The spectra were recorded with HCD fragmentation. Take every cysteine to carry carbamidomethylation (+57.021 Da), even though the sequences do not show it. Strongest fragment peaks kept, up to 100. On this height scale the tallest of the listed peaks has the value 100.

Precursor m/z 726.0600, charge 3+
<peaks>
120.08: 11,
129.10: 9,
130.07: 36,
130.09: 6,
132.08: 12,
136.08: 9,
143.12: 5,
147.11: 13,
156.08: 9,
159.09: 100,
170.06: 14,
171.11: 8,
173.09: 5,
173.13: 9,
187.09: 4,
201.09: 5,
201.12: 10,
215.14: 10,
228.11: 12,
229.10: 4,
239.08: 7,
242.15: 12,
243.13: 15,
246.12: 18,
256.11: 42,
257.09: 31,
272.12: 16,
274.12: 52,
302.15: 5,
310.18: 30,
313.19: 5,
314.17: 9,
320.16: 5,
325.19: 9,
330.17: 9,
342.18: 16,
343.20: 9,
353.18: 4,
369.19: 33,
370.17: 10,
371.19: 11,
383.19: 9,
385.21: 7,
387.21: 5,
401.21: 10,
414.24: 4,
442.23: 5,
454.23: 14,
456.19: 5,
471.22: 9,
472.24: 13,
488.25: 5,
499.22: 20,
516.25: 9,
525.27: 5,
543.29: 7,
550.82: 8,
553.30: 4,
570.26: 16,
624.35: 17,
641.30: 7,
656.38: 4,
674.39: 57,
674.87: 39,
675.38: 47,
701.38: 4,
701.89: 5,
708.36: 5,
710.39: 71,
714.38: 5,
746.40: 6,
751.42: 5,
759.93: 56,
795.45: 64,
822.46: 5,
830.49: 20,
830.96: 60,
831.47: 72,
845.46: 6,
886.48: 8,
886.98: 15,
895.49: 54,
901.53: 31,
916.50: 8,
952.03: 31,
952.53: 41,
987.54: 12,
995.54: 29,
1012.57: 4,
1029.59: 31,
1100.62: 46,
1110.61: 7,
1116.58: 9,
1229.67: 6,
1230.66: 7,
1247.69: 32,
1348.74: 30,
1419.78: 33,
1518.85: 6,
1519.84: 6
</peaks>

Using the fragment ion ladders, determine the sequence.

Precursor (3+) at m/z 726.0600: neutral mass 2175.158 Da.

From a start of water plus a proton (19.018), the y ions read from the C-terminal end:
y1 147.11: +128.09 = K
y2 310.18: +163.07 = Y
y ion 674.39: +364.21 = a gap, left open
y ion 830.49: +156.10 = R
y ion 901.53: +71.04 = A
y ion 1029.59: +128.06 = Q
y ion 1100.62: +71.03 = A
y ion 1247.69: +147.07 = F
y ion 1348.74: +101.05 = T
y ion 1419.78: +71.04 = A
y ion 1518.85: +99.07 = V
Spacing between the final y ion and MH+: 657.32 = a gap, left open

b-ion series, N-terminus onward, starting at 1.007 (a proton):
b2 274.12: +273.11 = maybe C(+57.02) + L/I, or S + W; order not shown
b3 387.21: +113.09 = L/I
b4 516.25: +129.04 = E

From b 516.25, y 1518.85 and the neutral mass: 142.07 = perhaps A + A

Partial sequence: [273.11]LE[142.07]VATFAQAR[364.21]YK. L stands for leucine or isoleucine, which have the same mass.

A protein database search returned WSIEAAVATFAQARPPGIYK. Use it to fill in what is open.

- WS: calculated 273.111, observed 273.11
- AA: calculated 142.074, observed 142.07
- PPGI: calculated 364.211, observed 364.21
Calculated mass 2175.148 Da; observed 2175.158 Da.

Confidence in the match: 0.99
Assignments: 120.08 [F immonium]; 129.10 [y1-H2O]; 130.09 [y1-NH3]; 136.08 [Y immonium]; 143.12 [AV-CO internal]; 147.11 [y1]; 159.09 [W immonium]; 171.11 [AV internal]; 173.09 [AT internal]; 173.13 [SI-CO internal]; 201.09 [EA internal]; 201.12 [SI internal]; 215.14 [IE-CO internal]; 242.15 [AAV internal]; 243.13 [IE internal]; 246.12 [a2]; 256.11 [b2-H2O]; 272.12 [EAA internal]; 274.12 [b2]; 302.15 [ATF-H2O internal]; 310.18 [y2]; 313.19 [AAVA internal]; 320.16 [ATF internal]; 330.17 [SIE internal]; 343.20 [AVAT internal]; 369.19 [b3-H2O]; 371.19 [EAAV internal]; 385.21 [IEAA internal]; 387.21 [b3]; 401.21 [SIEA internal]; 488.25 [a4]; 516.25 [b4]; 550.82 [y10²⁺]; 624.35 [y11²⁺]; 674.39 [y6]; 674.87 [y12²⁺]; 675.38 [y12²⁺ M+1]; 701.38 [y13-H2O²⁺]; 701.89 [y13-H2O²⁺ M+1]; 710.39 [y13²⁺]; 759.93 [y14²⁺]; 795.45 [y15²⁺]; 822.46 [y16-NH3²⁺]; 830.49 [y7]; 830.96 [y16²⁺]; 831.47 [y16²⁺ M+1]; 886.48 [y17-H2O²⁺]; 886.98 [y17-H2O²⁺ M+1]; 895.49 [y17²⁺]; 901.53 [y8]; 952.03 [y18²⁺]; 952.53 [y18²⁺ M+1]; 995.54 [y19²⁺]; 1029.59 [y9]; 1100.62 [y10]; 1230.66 [y11-NH3]; 1247.69 [y11]; 1348.74 [y12]; 1419.78 [y13]; 1518.85 [y14]